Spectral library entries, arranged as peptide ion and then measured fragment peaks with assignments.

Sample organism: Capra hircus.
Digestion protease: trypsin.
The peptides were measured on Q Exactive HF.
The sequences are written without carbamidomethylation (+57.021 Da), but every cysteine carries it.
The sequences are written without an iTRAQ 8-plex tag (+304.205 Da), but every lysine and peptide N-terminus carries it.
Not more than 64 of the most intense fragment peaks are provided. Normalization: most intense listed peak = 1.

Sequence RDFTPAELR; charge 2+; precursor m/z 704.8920
110.071 0.28
112.087 0.22 <immonium R-NH3>
127.087 0.14
145.100 0.14
147.109 0.13
156.113 0.13
158.093 0.20 <y(1)-NH3>
159.103 0.10
163.111 0.09
175.119 1.00 <y(1)>
201.183 0.25
203.183 0.18
205.190 0.13
219.191 0.15
221.193 0.08
227.410 0.10
227.435 0.11
271.177 0.14 <y(2)-NH3>
288.203 0.87 <y(2)>
298.139 0.13 <int. PAE>
305.207 0.08
323.218 0.11
419.289 0.13
439.243 0.13
444.283 0.12
461.313 0.08 <b(1)>
479.323 0.08
497.277 0.15
559.307 0.16
561.290 0.09
561.798 0.24
568.309 0.08 <y(5)-NH3>
576.337 0.12 <b(2)>
585.335 0.20 <y(5)>
592.843 0.10
596.312 0.08
675.375 0.12
683.384 0.16
696.883 0.74
707.384 0.10
789.410 0.09
806.439 0.09 <b(4)-H2O>
807.436 0.21 <b(4)-NH3>
808.421 0.10
824.456 0.08 <b(4)>
833.451 0.11 <y(7)>
834.459 0.25
931.445 0.08 <y(8)-NH3>
932.463 0.09
949.483 0.20
965.537 0.09
976.531 0.09
992.553 0.09 <b(6)>
1030.604 0.09
1077.570 0.10
1078.577 0.11
1088.555 0.12
1093.598 0.11 <a(7)>
1094.588 0.35
1105.573 0.09
1121.581 0.16 <b(7)>
1122.582 0.46
1207.671 0.18
1252.675 0.09
Confidence: firm, 99%

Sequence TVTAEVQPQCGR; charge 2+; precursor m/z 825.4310
112.087 0.06 <immonium R-NH3>
139.087 0.05
141.092 0.07
143.109 0.05
147.109 0.11
149.117 0.06
158.093 0.07 <y(1)-NH3>
173.092 0.05 <int. TA>
175.119 0.15 <y(1)>
201.182 0.23
203.184 0.16
205.191 0.09
219.193 0.12
221.195 0.06
226.119 0.18 <int. QP>
227.418 0.07
232.141 0.08 <y(2)>
259.148 0.07
302.134 0.07 <int. TAE>
305.206 0.07
337.151 0.05
362.227 0.19
375.143 0.17 <y(3)-NH3>
386.150 0.08 <int. PQC>
387.245 0.09
388.245 0.35
392.170 0.08 <y(3)>
401.203 0.05 <int. VTAE>
405.256 0.08
406.257 0.27 <b(1)>
459.317 0.06
460.199 0.07
477.333 0.05 <a(2)>
487.315 0.06 <b(2)-H2O>
503.201 0.05 <y(4)-NH3>
505.323 0.07 <b(2)>
557.251 0.10
583.226 0.08
588.367 0.06 <b(3)-H2O>
600.257 0.37 <y(5)-NH3>
606.375 0.05 <b(3)>
617.283 0.43 <y(5)>
677.409 0.07 <b(4)>
710.306 0.06
727.328 0.05
728.318 0.12 <y(6)-NH3>
745.344 0.15 <y(6)>
806.455 0.21 <b(5)>
844.406 0.31 <y(7)>
905.520 0.08 <b(6)>
973.451 0.18 <y(8)>
1033.578 0.07 <b(7)>
1044.487 0.27 <y(9)>
1101.499 0.05
1145.536 0.48 <y(10)>
1244.608 0.49 <y(11)>
1301.636 0.16
1327.630 0.05
1345.653 1.00
1431.681 0.05
1501.744 0.07
1503.757 0.10
1507.754 0.09
1509.757 0.05
Confidence: firm, 99%

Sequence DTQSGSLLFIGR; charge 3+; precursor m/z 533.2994
101.071 0.24 <immonium Q>
112.087 0.07 <immonium R-NH3>
129.066 0.07
145.061 0.07 <int. SG>
147.109 0.07
149.117 0.04
153.108 0.46
158.093 0.13 <y(1)-NH3>
172.109 0.05
173.129 0.11 <int. SL-CO>
175.119 0.34 <y(1)>
198.088 0.06
199.072 0.05
199.180 0.07 <int. LL-CO>
201.124 0.07 <int. SL>
201.181 0.04
203.184 0.05
212.140 0.04
214.082 0.09 <int. SGS-H2O>
215.114 0.22 <y(2)-NH3>
221.194 0.04
227.176 0.05 <int. LL>
227.425 0.05
230.114 0.06 <int. TQ>
232.093 0.07 <int. SGS>
232.140 0.23 <y(2)>
233.165 0.35 <int. LF-CO>
240.135 0.05
252.139 0.09
260.653 0.10
261.160 0.20 <int. LF>
305.210 0.04 <whole tag>
314.209 0.04 <int. SLL>
316.171 0.05
322.237 0.04
328.200 0.14 <y(3)-NH3>
345.225 0.38 <y(3)>
359.685 0.09
419.234 0.06
420.235 1.00 <b(1)>
457.256 0.05
475.271 0.08 <y(9)^2+>
477.266 0.07
492.294 0.89 <y(4)>
503.272 0.23 <b(2)-H2O>
520.295 0.08
521.283 0.27 <b(2)>
538.310 0.20
605.379 0.69 <y(5)>
621.349 0.06 <a(3)>
631.331 0.06 <b(3)-H2O>
649.343 0.27 <b(3)>
718.469 0.17 <y(6)>
736.374 0.06 <b(4)>
776.366 0.04 <b(5)-NH3>
793.396 0.12 <b(5)>
805.497 0.13 <y(7)>
852.433 0.08 <a(6)>
862.429 0.22 <b(6)-H2O>
880.427 0.18 <b(6)>
931.533 0.05 <y(9)-H2O>
949.545 0.30 <y(9)>
975.515 0.05 <b(7)-H2O>
993.518 0.06 <b(7)>
Confidence: firm, 99%

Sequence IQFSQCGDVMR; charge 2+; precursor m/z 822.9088
101.071 0.12 <immonium Q>
104.053 0.08 <immonium M>
110.071 0.06
112.087 0.10 <immonium R-NH3>
139.087 0.14
141.093 0.15
141.103 0.10
143.108 0.08
145.101 0.22
147.108 0.25
149.117 0.11
158.092 0.13 <y(1)-NH3>
159.104 0.08
163.111 0.08
165.118 0.08
174.070 0.07
175.119 0.82 <y(1)>
201.182 0.29
203.122 0.06 <int. VM-CO>
203.184 0.17
205.191 0.12
216.098 0.11 <int. SQ>
219.192 0.11
225.124 0.08
227.422 0.07
231.115 0.06 <int. VM>
289.132 0.19 <y(2)-NH3>
304.227 0.17
305.209 0.23
306.159 0.11 <y(2)>
328.168 0.08
333.085 0.21 <int. CGD>
345.154 0.07
390.298 0.20 <a(1)>
404.161 0.07
405.228 1.00 <y(3)>
418.293 0.62 <b(1)>
444.120 0.09
461.145 0.07 <int. QCGD>
518.350 0.06
520.255 0.06 <y(4)>
546.350 0.28 <b(2)>
577.275 0.16 <y(5)>
665.425 0.07 <a(3)>
693.420 0.12 <b(3)>
720.279 0.06 <y(6)-NH3>
737.302 0.18 <y(6)>
780.458 0.06 <b(4)>
848.338 0.09 <y(7)-NH3>
865.363 0.11 <y(7)>
908.500 0.06 <b(5)>
952.396 0.42 <y(8)>
1099.466 0.46 <y(9)>
1209.513 0.15 <y(10)-H2O>
1210.493 0.27 <y(10)-NH3>
1227.527 0.63 <y(10)>
1237.527 0.12
1240.588 0.13 <b(8)>
1340.611 0.96
1424.646 0.06
1496.712 0.06
1498.729 0.08
1502.710 0.12
1504.731 0.10
Confidence: firm, 99%